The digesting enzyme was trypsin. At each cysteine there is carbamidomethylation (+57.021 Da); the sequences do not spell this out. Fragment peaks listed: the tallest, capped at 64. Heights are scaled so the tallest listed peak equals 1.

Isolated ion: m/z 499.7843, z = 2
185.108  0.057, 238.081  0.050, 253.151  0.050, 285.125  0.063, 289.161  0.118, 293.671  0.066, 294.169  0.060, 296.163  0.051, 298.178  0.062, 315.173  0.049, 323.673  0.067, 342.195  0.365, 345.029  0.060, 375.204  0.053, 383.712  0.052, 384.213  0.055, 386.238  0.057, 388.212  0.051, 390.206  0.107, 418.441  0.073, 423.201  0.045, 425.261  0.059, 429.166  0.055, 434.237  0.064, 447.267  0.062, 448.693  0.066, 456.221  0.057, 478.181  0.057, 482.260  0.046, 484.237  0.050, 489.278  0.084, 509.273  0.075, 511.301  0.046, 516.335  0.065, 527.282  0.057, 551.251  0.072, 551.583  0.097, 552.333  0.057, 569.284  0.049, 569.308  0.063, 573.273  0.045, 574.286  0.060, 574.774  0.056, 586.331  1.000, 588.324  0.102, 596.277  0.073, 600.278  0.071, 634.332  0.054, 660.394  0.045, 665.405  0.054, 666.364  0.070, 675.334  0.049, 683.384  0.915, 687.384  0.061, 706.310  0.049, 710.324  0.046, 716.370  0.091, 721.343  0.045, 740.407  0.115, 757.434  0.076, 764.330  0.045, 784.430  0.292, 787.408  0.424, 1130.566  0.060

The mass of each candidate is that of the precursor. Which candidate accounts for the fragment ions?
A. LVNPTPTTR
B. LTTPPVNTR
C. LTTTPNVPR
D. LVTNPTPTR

Best fit: B
The b and y ions that match come to 0 for A, 7 for B, 3 for C and 0 for D.

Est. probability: 0.99
Annotation: y3 390.206, y4 489.278, y5 586.331, y5(2+) 293.671, y6 683.384, y6(2+) 342.195, y7 784.430, y5-NH3 569.308, y7-H2O(2+) 383.712, y8-H2O(2+) 434.237, b3-H2O 298.178, int PPVNT 509.273